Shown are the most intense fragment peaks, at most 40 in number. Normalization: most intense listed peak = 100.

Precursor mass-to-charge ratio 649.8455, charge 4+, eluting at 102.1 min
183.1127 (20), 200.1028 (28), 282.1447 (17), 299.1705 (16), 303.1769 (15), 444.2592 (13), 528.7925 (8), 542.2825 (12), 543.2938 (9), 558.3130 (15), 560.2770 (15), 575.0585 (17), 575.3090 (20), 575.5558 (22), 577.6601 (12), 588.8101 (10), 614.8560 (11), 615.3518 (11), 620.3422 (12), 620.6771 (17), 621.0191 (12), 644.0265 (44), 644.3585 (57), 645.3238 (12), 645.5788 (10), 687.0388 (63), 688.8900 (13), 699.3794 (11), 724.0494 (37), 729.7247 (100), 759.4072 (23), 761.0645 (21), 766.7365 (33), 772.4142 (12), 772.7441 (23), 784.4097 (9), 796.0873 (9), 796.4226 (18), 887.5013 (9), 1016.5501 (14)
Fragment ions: 183.1127 a2, 200.1028 int. AQ, 282.1447 b3, 299.1705 int. VAQ, 303.1769 y2, 444.2592 y7^2, 558.3130 y9^2, 560.2770 y4, 577.6601 y14^3, 614.8560 y10^2, 615.3518 y10^2 M+1, 620.3422 y15^3, 620.6771 y15^3 M+1, 644.0265 y16^3, 644.3585 y16^3 M+1, 645.5788 p-NH3^4, 687.0388 y17^3, 729.7247 y18^3, 759.4072 y6, 772.4142 y19^3, 772.7441 y19^3 M+1, 796.0873 y20^3, 796.4226 y20^3 M+1, 887.5013 y7, 1016.5501 y8
Best match: [Gln->pyro-Glu]-QVAQQEAQRAQFLVEKAKQEQR, probability 99%
Mods: cyclisation to pyroglutamate on the N-terminus
Formula: C111H182N36O36
Calculated monoisotopic mass: 2595.3517 Da
Precursor mass error: +0.4 ppm
Intensity explained: 70%
Protein match: Prohibitin-2 (PHB2, Q99623)
Location: 201-222
Organism: Homo sapiens
Precursor neutral mass: 2595.353 Da
Residues whose order the peaks leave open: Q1-V2, R9-F12, A17-K18, Q19-E20, Q21-R22

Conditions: Species in the dataset: Homo sapiens and Mus musculus. The protease used was trypsin. The peptides were measured on Q Exactive.